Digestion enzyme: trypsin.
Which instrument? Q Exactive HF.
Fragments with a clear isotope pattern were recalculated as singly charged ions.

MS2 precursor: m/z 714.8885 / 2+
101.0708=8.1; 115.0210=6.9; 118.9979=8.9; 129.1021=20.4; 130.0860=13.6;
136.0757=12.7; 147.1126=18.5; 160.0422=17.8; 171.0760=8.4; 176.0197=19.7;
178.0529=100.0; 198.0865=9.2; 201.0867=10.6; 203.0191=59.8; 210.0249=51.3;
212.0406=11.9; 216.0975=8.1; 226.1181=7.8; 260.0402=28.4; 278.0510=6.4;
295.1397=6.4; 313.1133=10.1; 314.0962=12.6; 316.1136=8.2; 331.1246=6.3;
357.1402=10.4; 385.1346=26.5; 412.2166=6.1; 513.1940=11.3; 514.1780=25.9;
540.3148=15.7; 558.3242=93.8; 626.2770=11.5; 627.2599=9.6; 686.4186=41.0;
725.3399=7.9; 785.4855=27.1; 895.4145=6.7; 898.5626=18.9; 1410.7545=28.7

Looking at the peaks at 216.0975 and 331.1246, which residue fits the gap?
Gap: 115.0271 | Match: aspartate (D) | Residue mass: 115.0269

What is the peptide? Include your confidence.
QSDAELVKPGASVK (0.99)

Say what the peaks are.
y_1 +K = 147.1126, y_6 = 558.3242, y_7 +K = 686.4186, y_8 +V = 785.4855, y_9 +L = 898.5626, b_2 +QS = 216.0975, b_3 +D = 331.1246, y_1-H2O = 129.1021, y_1-NH3 = 130.0860, y_6-H2O = 540.3148, b_2-H2O = 198.0865, b_3-H2O = 313.1133, b_3-NH3 = 314.0962, b_4-NH3 = 385.1346, b_5-H2O = 513.1940, b_5-NH3 = 514.1780, b_6-H2O = 626.2770, b_6-NH3 = 627.2599, b_7-H2O = 725.3399, a_1 = 101.0708, internal AE = 201.0867, internal PGA = 226.1181, internal DAE = 316.1136, internal PGASV = 412.2166

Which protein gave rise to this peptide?
CC49 Fab (A0N1R6), residues 25 to 38; number of other genes with the same peptide: 2.

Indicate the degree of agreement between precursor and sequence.
The theoretical m/z is 714.8883, which gives an error of +0.3 ppm.

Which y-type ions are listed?
y1, y6, y7, y8 and y9.